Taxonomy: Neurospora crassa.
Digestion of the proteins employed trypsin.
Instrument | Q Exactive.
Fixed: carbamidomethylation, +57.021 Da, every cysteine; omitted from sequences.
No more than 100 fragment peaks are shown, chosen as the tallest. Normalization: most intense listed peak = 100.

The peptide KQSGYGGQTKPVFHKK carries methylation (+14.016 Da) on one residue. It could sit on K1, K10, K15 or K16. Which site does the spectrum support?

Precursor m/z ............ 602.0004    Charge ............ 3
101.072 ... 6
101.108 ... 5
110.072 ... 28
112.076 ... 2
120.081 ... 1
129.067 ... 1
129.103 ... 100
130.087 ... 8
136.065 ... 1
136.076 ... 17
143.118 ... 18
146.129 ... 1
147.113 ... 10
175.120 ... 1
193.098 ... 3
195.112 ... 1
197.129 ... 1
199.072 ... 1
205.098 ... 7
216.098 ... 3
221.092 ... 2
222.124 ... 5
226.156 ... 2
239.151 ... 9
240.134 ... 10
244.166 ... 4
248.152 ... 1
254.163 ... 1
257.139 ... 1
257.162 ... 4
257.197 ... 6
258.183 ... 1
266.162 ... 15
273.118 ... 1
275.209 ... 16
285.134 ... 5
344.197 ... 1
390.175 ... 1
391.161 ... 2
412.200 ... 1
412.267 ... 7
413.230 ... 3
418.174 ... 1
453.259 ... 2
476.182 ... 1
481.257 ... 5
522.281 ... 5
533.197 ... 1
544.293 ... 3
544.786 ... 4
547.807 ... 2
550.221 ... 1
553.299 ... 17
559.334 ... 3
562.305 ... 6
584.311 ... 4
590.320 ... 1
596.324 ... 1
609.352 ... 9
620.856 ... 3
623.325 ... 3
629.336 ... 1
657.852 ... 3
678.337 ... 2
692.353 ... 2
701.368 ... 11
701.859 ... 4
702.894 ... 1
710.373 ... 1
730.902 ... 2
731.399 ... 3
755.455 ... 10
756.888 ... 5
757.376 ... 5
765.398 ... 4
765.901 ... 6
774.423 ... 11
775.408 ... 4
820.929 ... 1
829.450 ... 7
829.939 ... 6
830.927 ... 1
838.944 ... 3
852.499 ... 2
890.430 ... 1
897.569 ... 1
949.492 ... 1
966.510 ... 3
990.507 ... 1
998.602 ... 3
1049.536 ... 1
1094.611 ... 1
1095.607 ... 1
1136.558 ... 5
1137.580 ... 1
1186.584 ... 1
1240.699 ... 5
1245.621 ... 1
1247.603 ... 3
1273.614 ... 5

Modification at K10 explains y2 at 275.209, y3 at 412.267 and y6 at 755.455; modification at K15 does not. The site that agrees with y1 at 147.113, y2 at 275.209 and y6 at 755.455 is K10 and not K16. Supporting ion data: b2 at 257.162, y14++ at 774.423 and y11 at 1240.699. Fit: K10, not K1. The site turns out to be K10: KQSGYGGQTK[Methyl]PVFHKK.

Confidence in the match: probable
Peak labels:
immonium Q	101.07
a1	101.11
immonium H	110.07
b2-H2O++	120.08
y1-H2O	129.10
y1-NH3	130.09
immonium Y	136.08
y1	147.11
b2-H2O	239.15
b2-NH3	240.13
b2	257.16
y2-H2O	257.20
y2-NH3	258.18
internal QSG	273.12
y2	275.21
b3	344.20
y3	412.27
internal FHK	413.23
internal PVFH	481.26
y4	559.33
precursor-NH3+++	596.32
internal PVFHK	609.35
y11++	620.86
b12++	623.33
y13++	730.90
y6	755.46
b14-NH3++	756.89
b14++	765.40
y14-NH3++	765.90
y14++	774.42
b15-NH3++	820.93
b15++	829.45
y15-NH3++	829.94
y7	897.57
y8	998.60
b10	1049.54
y11	1240.70